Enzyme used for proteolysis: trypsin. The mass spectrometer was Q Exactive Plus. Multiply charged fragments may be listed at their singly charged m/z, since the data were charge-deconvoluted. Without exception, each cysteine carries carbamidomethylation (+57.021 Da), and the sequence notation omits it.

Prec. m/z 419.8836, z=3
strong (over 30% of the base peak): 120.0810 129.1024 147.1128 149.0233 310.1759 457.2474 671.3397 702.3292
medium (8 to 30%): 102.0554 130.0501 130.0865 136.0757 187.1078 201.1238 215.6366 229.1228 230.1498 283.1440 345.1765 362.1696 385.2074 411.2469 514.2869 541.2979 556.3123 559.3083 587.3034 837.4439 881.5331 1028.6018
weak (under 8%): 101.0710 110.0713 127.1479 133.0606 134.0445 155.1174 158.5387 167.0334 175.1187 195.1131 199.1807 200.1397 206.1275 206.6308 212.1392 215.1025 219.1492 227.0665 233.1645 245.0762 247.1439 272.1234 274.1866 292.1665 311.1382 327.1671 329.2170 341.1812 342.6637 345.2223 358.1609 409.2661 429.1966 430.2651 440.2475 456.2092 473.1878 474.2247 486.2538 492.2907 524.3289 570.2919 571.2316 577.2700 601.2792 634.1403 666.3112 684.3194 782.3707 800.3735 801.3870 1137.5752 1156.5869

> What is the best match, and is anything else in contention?
#1 TKDIEDVFYK | 0.99

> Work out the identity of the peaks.
ion	m/z
imm. E	102.06
imm. F	120.08
y_1-H2O	129.10
y_1-NH3	130.09
imm. Y	136.08
y_1	147.11
int(DV-CO)	187.11
b_2-H2O	212.14
int(DV)	215.10
int(VF-CO)	219.15
int(ED-H2O)	227.07
y_3^2	229.12
b_2	230.15
int(ED)	245.08
int(VF)	247.14
int(FY-CO)	283.14
y_2-H2O	292.17
y_2	310.18
int(FY)	311.14
b_3-H2O	327.17
b_6-H2O^2	342.66
b_3	345.18
int(DIE)	358.16
int(DVF)	362.17
b_4-H2O	440.25
y_3	457.25
int(DIED)	473.19
int(KDIE)	486.25
y_4	556.31
a_5	559.31
b_5	587.30
y_5	671.34
b_6-H2O	684.32
b_6	702.33
y_6-H2O	782.37
y_9	1156.59

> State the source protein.
Serine/arginine-rich splicing factor 1 (SRSF1, Q07955), residues 29 to 38.

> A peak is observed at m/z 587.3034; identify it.
For m/z 587.3034, the assignment is b_5: the first 5 residues (TKDIE), charge 1+.

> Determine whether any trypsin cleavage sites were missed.
The number of missed sites is 1: after K2.

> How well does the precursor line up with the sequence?
Expected m/z 419.8836; deviation +0.1 ppm.